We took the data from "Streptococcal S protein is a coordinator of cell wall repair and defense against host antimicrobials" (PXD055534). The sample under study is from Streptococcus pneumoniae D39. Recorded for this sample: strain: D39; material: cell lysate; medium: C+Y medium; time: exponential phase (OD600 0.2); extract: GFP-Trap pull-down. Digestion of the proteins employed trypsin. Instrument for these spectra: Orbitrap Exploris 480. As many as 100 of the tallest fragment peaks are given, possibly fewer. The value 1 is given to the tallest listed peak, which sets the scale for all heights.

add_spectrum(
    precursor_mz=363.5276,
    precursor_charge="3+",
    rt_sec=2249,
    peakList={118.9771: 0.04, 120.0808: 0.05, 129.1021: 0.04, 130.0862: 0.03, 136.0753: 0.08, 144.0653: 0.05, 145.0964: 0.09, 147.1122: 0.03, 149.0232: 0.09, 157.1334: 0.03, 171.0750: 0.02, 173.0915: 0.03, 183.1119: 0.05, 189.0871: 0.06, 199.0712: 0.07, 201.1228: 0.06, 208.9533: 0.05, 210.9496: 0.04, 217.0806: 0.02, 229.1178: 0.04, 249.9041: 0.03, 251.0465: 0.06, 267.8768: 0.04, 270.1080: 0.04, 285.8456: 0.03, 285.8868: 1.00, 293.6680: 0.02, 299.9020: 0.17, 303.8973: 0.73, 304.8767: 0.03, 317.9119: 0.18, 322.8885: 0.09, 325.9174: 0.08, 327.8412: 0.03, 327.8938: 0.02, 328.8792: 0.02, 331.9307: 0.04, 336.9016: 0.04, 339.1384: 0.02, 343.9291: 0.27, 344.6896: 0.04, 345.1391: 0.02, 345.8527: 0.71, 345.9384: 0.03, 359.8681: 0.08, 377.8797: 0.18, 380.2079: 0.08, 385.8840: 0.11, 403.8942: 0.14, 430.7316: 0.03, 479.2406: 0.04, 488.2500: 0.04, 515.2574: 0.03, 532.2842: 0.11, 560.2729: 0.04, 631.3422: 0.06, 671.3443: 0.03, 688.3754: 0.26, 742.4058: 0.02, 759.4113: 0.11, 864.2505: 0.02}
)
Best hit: LDTAGVNDRK
Probability correct: 0.99
Modified residues: none
Formula: C44H77N15O17
Precursor mass error: -1.1 ppm
Explained intensity: 17%
Bond coverage: 8 of 9
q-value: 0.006
Organism: Streptococcus pneumoniae
Termini: one end was not made by the enzyme
Annotation: 129.1021 y1-H2O, 130.0862 y1-NH3, 147.1122 y1, 201.1228 a2, 229.1178 b2, 344.6896 y6++, 380.2079 y7++, 430.7316 y8++, 479.2406 y9-H2O++, 488.2500 y9++, 515.2574 y4-NH3, 532.2842 y4, 631.3422 y5, 671.3443 b7, 688.3754 y6, 759.4113 y7